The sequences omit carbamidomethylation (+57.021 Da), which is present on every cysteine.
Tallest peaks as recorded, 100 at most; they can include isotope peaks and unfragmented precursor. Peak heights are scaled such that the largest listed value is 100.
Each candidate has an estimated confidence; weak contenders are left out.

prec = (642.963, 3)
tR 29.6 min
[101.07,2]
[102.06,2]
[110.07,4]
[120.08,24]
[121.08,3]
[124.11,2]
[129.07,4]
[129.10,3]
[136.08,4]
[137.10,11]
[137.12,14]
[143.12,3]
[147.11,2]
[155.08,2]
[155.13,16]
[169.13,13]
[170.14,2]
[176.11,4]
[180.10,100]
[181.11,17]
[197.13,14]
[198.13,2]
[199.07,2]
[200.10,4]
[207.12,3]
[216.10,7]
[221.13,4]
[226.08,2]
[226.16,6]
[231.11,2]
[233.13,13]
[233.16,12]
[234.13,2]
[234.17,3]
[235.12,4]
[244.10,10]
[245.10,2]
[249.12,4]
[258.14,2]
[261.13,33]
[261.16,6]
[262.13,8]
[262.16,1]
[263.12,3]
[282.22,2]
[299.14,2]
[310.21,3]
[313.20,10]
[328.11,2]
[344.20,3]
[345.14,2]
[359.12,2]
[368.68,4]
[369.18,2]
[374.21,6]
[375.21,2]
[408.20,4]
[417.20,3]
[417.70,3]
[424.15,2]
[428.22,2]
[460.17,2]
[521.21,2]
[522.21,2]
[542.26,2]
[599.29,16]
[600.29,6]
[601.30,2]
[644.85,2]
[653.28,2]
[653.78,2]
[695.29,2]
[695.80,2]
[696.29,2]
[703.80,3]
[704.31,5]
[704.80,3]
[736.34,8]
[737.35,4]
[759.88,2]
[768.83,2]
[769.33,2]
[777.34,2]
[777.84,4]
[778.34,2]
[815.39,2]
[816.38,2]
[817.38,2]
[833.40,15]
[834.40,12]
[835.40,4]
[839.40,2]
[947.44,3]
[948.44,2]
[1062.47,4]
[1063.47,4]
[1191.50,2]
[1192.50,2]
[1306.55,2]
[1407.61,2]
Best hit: IM[Oxidation]LFTNEDNPHGNDSAK[Label:13C(6)15N(2)]
Confidence: very high
Alternative assignments: none
PTMs: oxidation on M2 and a heavy SILAC label on K17 | Elemental formula: C74[13C]6H123N21[15N]2O30S | Calculated monoisotopic mass: 1925.8669 Da | Explained intensity: 55% | Bond coverage: 15 of 16 | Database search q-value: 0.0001 | Organism: Homo sapiens | Residues the ladder does not order: I1-M2
Peaks accounted for: 261.13 -> b2+; 120.08 -> F immonium; 599.29 -> y6+; 155.13 -> y1+; 833.40 -> y8+; 137.12 -> y1-H2O+; 197.13 -> b2-CH4SO+; 233.13 -> a2+; 834.40 -> y8+ iso1; 313.20 -> y3+; 736.34 -> y7+; 262.13 -> b2+ iso1; 374.21 -> b3+; 600.29 -> y6+ iso1; 226.16 -> y2+; 704.31 -> y13++ iso1; 110.07 -> H immonium; 368.68 -> y7++; 408.20 -> y8-H2O++; 737.35 -> y7+ iso1; 835.40 -> y8+ iso2; 1063.47 -> y10+ iso1; 1062.47 -> y10+; 777.84 -> y14++ iso1; 417.20 -> y8++; 121.08 -> F immonium iso1; 703.80 -> y13++; 704.80 -> y13++ iso2; 310.21 -> b3-CH4SO+; 417.70 -> y8++ iso1; 947.44 -> y9+; 263.12 -> y5-NH3++; 521.21 -> internal PHGND; 948.44 -> y9+ iso1; 359.12 -> internal NED; 234.13 -> a2+ iso1; 542.26 -> y5+; 695.29 -> y13-NH3++; 375.21 -> b3+ iso1; 198.13 -> b2-CH4SO+ iso1; 778.34 -> y14++ iso2; 428.22 -> y4+; 777.34 -> y14++; 695.80 -> y13-NH3++ iso1; 369.18 -> y7++ iso1; 653.28 -> y12++; 769.33 -> y14-NH3++ iso1; 1192.50 -> y11+ iso1; 815.39 -> y8-H2O+; 460.17 -> internal TNED; 424.15 -> internal HGND; 653.78 -> y12++ iso1; 102.06 -> E immonium; 696.29 -> y13-NH3++ iso2; 768.83 -> y14-NH3++; 601.30 -> y6+ iso2; 522.21 -> internal PHGND iso1; 1191.50 -> y11+

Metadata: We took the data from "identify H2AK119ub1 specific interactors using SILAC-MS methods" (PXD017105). The sample was taken from Homo sapiens. Experimental condition: strain: HEK293T; material: nuclear extract pull-down; extract: mononucleosome pull-down, in-gel digest; bait: H2AK119ub1 mononucleosome and unmodified H2A mononucleosome mixed. Digestion was done with trypsin. Precursors were fragmented using HCD; instrument: Q Exactive.